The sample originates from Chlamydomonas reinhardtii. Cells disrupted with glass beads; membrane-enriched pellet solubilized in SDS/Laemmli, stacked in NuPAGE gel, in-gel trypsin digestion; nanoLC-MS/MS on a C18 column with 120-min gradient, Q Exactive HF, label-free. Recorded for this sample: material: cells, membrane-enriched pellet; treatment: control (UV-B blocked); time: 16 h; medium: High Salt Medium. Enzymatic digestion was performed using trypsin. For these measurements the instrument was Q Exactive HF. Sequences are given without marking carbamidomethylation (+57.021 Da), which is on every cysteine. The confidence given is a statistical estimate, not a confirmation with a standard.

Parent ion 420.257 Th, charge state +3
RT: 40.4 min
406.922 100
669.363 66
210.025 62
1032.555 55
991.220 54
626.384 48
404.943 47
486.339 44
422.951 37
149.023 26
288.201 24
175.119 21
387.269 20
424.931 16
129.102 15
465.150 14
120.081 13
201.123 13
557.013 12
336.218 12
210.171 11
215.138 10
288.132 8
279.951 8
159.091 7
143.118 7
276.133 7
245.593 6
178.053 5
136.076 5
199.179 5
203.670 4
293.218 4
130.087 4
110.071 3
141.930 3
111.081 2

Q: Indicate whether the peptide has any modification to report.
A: Yes - oxidation on M7.

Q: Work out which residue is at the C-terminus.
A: It is arginine (R).

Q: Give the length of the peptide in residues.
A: 11 residues.

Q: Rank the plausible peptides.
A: LKVDIGM[Oxidation]VVIR - 99%

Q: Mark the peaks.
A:
- y(1)+, 175.119
- y(2)+, 288.201
- y(3)+, 387.269
- y(4)+, 486.339
- b(6)+, 626.384

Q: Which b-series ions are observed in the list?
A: b6.

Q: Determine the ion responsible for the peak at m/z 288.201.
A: The identity of the m/z 288.201 peak is y(2)+: the last 2 residues (IR), charge 1+.